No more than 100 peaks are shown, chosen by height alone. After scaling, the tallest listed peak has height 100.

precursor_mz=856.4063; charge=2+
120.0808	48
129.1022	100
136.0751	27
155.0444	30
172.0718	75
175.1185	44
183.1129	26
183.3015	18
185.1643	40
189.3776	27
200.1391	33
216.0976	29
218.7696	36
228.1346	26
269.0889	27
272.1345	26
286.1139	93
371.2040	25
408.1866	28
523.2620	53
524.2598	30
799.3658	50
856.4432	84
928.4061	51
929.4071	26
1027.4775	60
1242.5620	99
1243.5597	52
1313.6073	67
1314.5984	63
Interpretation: GNNLASQVEFESFNR
Posterior probability: 0.99
Chemical formula: C73H110N22O26
Precursor mass error: +1.1 ppm
Bond coverage: 9 of 14
Protein match: RNA polymerase-associated protein RapA (rapA, B4F2H6)
Protein positions: 848-862
Annotation: immonium F (120.08) | b2-17 (155.04) | b2 (172.07) | y1 (175.12) | int NL-28 (200.14) | int SQ (216.10) | int NL (228.13) | b3-17 (269.09) | y2-17 (272.13) | b3 (286.11) | y4 (523.26) | y6 (799.37) | y7 (928.41) | y7 iso1 (929.41) | y8 (1027.48) | y10 (1242.56) | y10 iso1 (1243.56) | y11 (1313.61)

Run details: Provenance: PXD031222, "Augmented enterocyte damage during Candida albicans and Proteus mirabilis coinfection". Organisms in this study: Candida albicans and Proteus mirabilis HI4320. Experimental condition: strain: HI4320; medium: KBM cell culture medium; treatment: none (unconditioned medium); time: 5 h. Protease: trypsin. The measurements were made on Q Exactive HF.